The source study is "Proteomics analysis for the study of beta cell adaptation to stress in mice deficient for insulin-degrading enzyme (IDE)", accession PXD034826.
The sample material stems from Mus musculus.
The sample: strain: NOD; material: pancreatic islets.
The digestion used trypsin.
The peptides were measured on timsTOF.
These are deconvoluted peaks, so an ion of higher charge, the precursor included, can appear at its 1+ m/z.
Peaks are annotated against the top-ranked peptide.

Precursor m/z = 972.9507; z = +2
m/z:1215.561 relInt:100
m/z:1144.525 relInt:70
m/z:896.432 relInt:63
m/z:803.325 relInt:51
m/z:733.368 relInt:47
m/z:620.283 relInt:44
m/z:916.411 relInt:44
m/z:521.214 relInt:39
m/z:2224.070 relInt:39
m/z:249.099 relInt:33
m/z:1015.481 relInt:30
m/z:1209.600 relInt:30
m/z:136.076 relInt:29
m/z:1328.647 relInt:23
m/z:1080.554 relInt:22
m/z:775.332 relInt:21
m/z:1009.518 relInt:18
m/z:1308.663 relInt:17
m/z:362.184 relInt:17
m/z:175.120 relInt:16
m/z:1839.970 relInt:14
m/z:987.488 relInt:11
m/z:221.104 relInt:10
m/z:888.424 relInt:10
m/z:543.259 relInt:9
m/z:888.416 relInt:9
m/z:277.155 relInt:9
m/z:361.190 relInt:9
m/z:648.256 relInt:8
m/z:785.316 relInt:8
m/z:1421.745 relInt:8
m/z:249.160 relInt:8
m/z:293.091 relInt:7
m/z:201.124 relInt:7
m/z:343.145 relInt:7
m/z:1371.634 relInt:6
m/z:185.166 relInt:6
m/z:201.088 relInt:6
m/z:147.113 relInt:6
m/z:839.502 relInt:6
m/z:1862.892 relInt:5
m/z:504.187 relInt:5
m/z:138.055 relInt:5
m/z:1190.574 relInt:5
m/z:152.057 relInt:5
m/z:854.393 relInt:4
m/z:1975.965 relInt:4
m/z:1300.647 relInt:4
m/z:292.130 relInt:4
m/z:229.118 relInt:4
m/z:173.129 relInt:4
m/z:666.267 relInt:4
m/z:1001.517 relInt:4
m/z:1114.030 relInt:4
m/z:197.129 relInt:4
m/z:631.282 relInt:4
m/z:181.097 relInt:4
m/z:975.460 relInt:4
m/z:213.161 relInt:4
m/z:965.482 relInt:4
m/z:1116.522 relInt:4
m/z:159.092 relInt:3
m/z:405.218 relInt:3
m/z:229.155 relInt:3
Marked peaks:
- y1 +R, 175.12
- y3 +AD, 361.19
- y8, 888.42
- y9 +S, 975.46
- y11 +SQ, 1190.57
- y10-H2O++, 543.26
- imm W, 159.09
Sequences that fit:
- (-17.03)-QALLGDSSSQSWNAGVADR, highly likely
Precursor mass error: -5.4 ppm | Backbone bonds with an ion: 5 of 18 | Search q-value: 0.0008 | Source protein: Syntaxin-6 (Stx6, Q9JKK1) | Protein positions: 121-139 | Protein's organism: Mus musculus